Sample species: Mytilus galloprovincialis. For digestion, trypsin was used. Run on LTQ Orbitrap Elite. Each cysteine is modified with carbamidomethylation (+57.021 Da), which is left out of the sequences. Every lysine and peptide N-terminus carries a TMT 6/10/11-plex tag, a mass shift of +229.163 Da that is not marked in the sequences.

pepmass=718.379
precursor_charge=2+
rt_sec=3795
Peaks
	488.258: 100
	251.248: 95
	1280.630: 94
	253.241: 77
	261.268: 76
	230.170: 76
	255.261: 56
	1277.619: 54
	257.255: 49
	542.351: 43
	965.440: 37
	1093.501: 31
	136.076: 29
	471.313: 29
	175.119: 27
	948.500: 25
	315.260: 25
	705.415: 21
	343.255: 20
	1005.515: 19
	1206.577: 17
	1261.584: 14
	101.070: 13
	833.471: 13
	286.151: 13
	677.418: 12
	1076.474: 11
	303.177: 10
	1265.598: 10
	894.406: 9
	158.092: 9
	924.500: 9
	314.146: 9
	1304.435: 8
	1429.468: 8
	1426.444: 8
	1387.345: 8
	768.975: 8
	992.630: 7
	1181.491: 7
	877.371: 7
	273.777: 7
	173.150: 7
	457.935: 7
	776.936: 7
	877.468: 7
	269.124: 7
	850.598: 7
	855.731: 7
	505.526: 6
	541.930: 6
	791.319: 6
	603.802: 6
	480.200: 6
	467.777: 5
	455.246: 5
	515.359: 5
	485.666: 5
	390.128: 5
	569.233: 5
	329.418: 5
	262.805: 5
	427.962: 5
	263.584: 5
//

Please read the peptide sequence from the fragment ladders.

The precursor appears at m/z 718.379 with charge 2+; its neutral mass is 1434.743 Da.

From a start of water plus a proton (19.018), the y ions read from the C-terminal end:
y1 175.119: +156.101 = R
y2 303.177: +128.058 = Q
y4 488.258: +185.081 = maybe A + N, or G + Q; order not shown
y? 894.406: +406.148 = a gap of unknown composition
y? 965.440: +71.034 = A
y? 1093.501: +128.061 = Q
From the end of the y ladder to the whole peptide (MH+): 342.25 = L/I with the terminal +229.16

Reading the b ions from the N-terminus, with a proton (1.007) as the start:
b1 343.255: +342.248 = L/I with the terminal +229.16
b2 471.313: +128.058 = Q
b3 542.351: +71.038 = A
b4 705.415: +163.064 = Y
b5 833.471: +128.056 = Q
b6 948.500: +115.029 = D
b7 1005.515: +57.015 = G
From the end of the b ladder to the whole peptide (MH+, less water): 412.23 = a gap of unknown composition

Between the cleavages of b 1005.515 and y 303.177, by the precursor mass: 128.07 = Q

So the match is LQAYQDGQQR, and its mass works out to 1434.742 Da. The ladders do not distinguish L from I.

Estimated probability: 99%
Ion assignments:
immonium Q: 101.070
immonium Y: 136.076
y1-NH3: 158.092
y1: 175.119
cleaved tag: 230.170
y2-NH3: 286.151
y2: 303.177
int(GQQ): 314.146
a1: 315.260
b1: 343.255
b2: 471.313
y4: 488.258
b3: 542.351
a4: 677.418
b4: 705.415
b5: 833.471
y7-NH3: 877.371
y7: 894.406
b6: 948.500
y8: 965.440
b7: 1005.515
y9-NH3: 1076.474
y9: 1093.501